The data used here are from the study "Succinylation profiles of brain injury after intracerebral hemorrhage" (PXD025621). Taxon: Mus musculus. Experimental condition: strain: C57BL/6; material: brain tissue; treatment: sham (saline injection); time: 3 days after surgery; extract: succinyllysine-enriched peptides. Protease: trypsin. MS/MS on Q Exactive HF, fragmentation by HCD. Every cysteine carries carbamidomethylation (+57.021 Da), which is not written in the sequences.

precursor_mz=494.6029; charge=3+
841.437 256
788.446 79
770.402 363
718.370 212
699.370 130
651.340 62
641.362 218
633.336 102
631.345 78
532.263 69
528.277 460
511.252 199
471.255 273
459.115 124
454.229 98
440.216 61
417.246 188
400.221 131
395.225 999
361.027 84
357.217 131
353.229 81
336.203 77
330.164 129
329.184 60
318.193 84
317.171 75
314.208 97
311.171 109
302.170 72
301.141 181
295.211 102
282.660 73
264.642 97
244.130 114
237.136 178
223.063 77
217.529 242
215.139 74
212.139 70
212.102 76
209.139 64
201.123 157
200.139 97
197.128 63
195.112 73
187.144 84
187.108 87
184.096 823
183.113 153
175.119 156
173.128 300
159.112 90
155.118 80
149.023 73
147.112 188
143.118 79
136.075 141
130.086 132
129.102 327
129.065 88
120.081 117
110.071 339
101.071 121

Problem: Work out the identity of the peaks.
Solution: 101.07 immonium Q, 110.07 immonium H, 129.10 y1-H2O, 130.09 y1-NH3, 147.11 y1, 209.14 a2, 237.14 b2, 282.66 b4++, 317.17 b5-H2O++, 318.19 b3-H2O, 336.20 b3, 532.26 y4, 631.35 y5, 633.34 b5-H2O, 651.34 b5, 718.37 y6

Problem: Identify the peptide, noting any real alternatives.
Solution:
* HVVK(+100.02)SISVQQEK (99%)

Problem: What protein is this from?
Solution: ATP synthase peripheral stalk subunit b, mitochondrial (Atp5pb, Q9CQQ7), residues 222 to 233.

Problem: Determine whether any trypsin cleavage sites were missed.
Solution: Zero missed sites.